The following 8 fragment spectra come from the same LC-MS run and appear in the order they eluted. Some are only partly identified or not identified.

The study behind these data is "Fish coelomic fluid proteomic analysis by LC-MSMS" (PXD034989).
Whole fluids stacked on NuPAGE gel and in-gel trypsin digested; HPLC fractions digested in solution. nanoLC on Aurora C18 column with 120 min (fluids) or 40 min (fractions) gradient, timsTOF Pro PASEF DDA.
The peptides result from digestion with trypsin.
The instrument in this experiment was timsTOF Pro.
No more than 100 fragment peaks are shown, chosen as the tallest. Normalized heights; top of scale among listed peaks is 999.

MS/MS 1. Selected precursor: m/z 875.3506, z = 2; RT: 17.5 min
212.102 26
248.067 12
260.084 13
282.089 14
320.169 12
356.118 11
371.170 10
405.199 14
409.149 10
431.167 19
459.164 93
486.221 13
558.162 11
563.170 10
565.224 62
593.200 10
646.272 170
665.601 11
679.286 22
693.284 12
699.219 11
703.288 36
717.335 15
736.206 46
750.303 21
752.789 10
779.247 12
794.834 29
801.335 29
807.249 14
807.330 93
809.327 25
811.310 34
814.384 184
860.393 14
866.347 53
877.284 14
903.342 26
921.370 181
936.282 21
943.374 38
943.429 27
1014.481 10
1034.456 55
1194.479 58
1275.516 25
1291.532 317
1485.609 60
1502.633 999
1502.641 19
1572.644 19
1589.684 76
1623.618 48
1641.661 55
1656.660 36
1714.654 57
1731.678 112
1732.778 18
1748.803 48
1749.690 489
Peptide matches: {"C[Carbamidomethyl]SPNPC[Carbamidomethyl]LNGGQC[Carbamidomethyl]EEK": "99%"}
Theoretical neutral mass: 1748.6916 Da | Cleavages seen: 12 of 14 | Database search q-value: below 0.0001 | From protein: trypsin (LOC113057136, A0A6P6L670)
Matched peaks: 405.199: y3; 565.224: y4; 693.284: y5; 750.303: y6; 807.330: y7; 921.370: y8; 1034.456: y9; 1194.479: y10; 1291.532: y11; 646.272: y11 2+; 703.288: y12 2+; 1502.633: y13; 1589.684: y14; 248.067: b2; 459.164: b4; 943.374: b8; 1485.609: y13-NH3; 1572.644: y14-NH3; 699.219: b6-NH3; 811.310: b7-H2O; 431.167: a4; 866.347: precursor-H2O 2+; 1749.690: precursor; 212.102: int. PN

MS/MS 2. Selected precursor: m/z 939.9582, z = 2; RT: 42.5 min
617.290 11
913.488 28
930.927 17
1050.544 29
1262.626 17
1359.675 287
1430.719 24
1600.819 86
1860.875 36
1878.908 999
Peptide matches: {"YDIGAPPDHPVLHEYR": "90%"}
Theoretical neutral mass: 1877.9060 Da | Cleavages seen: 6 of 15 | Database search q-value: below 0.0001 | From protein: Inter-alpha-trypsin inhibitor heavy chain H3-like isoform X1 (LOC113110941, A0A6P6QC87)
Matched peaks: 913.488: y7; 1050.544: y8; 1262.626: y10; 1359.675: y11; 1430.719: y12; 1600.819: y14; 617.290: b6; 1878.908: precursor

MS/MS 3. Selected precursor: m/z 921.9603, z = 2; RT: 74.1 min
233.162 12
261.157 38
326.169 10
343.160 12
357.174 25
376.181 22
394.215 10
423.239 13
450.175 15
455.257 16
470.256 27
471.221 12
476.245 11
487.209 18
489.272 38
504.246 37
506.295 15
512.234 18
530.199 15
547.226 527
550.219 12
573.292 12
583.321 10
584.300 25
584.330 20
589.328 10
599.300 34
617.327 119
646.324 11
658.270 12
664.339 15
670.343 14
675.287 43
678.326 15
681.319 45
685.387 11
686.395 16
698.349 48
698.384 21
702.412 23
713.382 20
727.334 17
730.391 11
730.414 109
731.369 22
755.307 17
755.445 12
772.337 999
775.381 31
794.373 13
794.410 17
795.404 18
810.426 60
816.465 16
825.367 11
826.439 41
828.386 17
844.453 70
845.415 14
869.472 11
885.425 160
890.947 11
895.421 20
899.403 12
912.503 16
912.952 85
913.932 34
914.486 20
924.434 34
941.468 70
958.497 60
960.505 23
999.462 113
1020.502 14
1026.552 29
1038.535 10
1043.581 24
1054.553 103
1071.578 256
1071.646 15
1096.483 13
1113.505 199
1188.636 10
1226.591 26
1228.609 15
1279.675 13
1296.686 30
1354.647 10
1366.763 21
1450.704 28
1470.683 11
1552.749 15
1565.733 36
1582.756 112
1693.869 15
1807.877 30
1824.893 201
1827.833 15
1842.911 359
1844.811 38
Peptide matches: {"LFIDQLNNLPQPC[Carbamidomethyl]DR": "99%"}
Theoretical neutral mass: 1841.9094 Da | Cleavages seen: 10 of 14 | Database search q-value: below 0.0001 | From protein: Collagen alpha-1(VI) chain (LOC113110822, A0A6P6QF81)
Matched peaks: 450.175: y3; 547.226: y4; 675.287: y5; 772.337: y6; 885.425: y7; 999.462: y8; 1113.505: y9; 1226.591: y10; 1354.647: y11; 1582.756: y13; 261.157: b2; 489.272: b4; 617.327: b5; 730.414: b6; 844.453: b7; 958.497: b8; 1071.578: b9; 1296.686: b11; 530.199: y4-NH3; 755.307: y6-NH3; 1096.483: y9-NH3; 1565.733: y13-NH3; 713.382: b6-NH3; 826.439: b7-H2O; 941.468: b8-NH3; 1054.553: b9-NH3; 233.162: a2; 589.328: a5; 702.412: a6; 1043.581: a9; 912.952: precursor-H2O 2+; 1842.911: precursor; 357.174: int. IDQ; 455.257: int. LNNL; 470.256: int. IDQL; 471.221: int. DQLN; 504.246: int. FIDQ

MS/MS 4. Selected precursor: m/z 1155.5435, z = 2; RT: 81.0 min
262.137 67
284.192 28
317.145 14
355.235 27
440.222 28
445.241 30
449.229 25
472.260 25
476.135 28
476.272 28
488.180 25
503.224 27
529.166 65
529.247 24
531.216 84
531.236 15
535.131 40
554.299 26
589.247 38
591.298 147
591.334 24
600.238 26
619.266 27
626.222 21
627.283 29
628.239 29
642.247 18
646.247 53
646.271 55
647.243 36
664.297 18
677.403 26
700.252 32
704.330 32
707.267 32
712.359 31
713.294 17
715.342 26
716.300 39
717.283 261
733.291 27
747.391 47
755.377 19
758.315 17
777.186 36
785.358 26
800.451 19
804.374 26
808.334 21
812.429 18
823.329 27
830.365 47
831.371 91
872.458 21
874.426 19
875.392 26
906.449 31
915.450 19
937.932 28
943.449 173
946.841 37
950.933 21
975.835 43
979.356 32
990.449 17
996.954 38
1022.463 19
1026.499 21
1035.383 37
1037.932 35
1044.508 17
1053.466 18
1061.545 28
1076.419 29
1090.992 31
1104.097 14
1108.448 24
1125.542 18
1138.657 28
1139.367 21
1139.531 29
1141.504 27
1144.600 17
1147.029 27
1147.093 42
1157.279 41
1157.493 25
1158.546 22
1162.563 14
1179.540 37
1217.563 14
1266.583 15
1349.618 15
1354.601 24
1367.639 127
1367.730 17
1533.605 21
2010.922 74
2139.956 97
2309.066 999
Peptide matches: {"AVEC[Carbamidomethyl]ADALITQDFEGVDTLDK": "99%"}
Theoretical neutral mass: 2309.0733 Da | Cleavages seen: 12 of 20 | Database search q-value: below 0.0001 | From protein: long-chain-fatty-acid--CoA ligase (acsl4b, A0A6P6K5P3)
Matched peaks: 262.137: y2; 476.272: y4; 591.298: y5; 747.391: y7; 1266.583: y11; 1367.639: y12; 2010.922: y18; 2139.956: y19; 531.216: b5; 646.247: b6; 717.283: b7; 830.365: b8; 943.449: b9; 1044.508: b10; 1349.618: y12-H2O; 996.954: y18-H2O 2+; 628.239: b6-H2O; 1026.499: b10-H2O; 503.224: a5; 915.450: a9; 1147.029: precursor-NH3 2+

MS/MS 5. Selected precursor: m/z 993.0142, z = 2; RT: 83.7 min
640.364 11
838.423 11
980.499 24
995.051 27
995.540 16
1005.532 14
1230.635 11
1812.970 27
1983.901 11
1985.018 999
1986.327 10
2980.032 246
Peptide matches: {"GDLLQLDHLAAFC[Carbamidomethyl]GVSIR": "90%"}
Theoretical neutral mass: 1984.0200 Da | Cleavages seen: 5 of 17 | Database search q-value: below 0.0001 | From protein: Uncharacterized protein LOC113109494 isoform X1 (LOC113109494, A0A6P6Q5X6)
Matched peaks: 838.423: y7; 980.499: y9; 1230.635: y11; 1812.970: y16; 640.364: b6; 1005.532: b9; 1985.018: precursor

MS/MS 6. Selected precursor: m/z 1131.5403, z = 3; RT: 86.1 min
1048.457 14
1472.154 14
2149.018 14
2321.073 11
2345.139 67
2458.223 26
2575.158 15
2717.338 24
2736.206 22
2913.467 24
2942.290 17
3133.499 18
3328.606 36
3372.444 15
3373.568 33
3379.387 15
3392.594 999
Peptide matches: {"FDC[Carbamidomethyl]GPVC[Carbamidomethyl]VLPVFM[Oxidation]KPGQC[Carbamidomethyl]PIPEM[Oxidation]IPLC[Carbamidomethyl]AK": "60%", "something else": "40%"}
Matched peaks: 2149.018: y18; 2345.139: y20; 2458.223: y21; 2717.338: y23; 2913.467: y25; 1048.457: b9; 3392.594: precursor

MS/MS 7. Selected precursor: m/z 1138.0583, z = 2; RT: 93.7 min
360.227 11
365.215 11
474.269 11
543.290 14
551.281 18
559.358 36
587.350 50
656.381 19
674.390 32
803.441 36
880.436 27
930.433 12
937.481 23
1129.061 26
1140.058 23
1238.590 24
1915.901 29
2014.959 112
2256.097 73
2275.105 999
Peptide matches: {"LFVGGLSFDTTEQSLEDAFAK": "90%"}
Theoretical neutral mass: 2274.1056 Da | Cleavages seen: 9 of 20 | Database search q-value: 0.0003
Matched peaks: 365.215: y3; 551.281: y5; 880.436: y8; 1238.590: y11; 1915.901: y18; 2014.959: y19; 360.227: b3; 474.269: b5; 587.350: b6; 674.390: b7; 656.381: b7-H2O; 803.441: b8-H2O; 559.358: a6; 1129.061: precursor-H2O 2+; 2275.105: precursor

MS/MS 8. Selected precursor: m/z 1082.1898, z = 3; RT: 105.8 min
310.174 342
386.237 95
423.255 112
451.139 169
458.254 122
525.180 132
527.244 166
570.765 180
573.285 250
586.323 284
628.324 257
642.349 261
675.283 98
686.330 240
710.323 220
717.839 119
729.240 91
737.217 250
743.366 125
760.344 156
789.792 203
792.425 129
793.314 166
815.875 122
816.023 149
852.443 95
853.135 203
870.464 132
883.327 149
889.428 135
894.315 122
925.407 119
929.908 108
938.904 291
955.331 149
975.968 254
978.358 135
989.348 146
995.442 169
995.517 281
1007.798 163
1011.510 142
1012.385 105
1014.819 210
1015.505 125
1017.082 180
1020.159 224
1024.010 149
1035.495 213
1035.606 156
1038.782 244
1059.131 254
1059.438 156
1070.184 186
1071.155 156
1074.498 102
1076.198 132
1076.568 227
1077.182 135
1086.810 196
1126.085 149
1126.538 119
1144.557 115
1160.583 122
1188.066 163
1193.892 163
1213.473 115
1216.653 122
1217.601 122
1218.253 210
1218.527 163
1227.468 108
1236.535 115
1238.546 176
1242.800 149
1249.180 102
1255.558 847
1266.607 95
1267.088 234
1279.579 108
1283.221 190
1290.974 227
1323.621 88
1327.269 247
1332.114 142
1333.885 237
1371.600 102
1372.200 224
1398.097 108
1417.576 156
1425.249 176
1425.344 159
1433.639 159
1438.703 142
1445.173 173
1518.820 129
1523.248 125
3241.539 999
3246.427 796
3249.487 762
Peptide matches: {"EISGVVDAVFDYGDNMYIIQSDQVYIYK": "60%", "something else": "40%"}
Matched peaks: 310.174: y2; 423.255: y3; 586.323: y4; 1015.505: y8; 889.428: y14 2+; 1188.066: y19 2+; 870.464: b9; 1126.538: y9-NH3; 852.443: b9-H2O; 1076.198: precursor-H2O 3+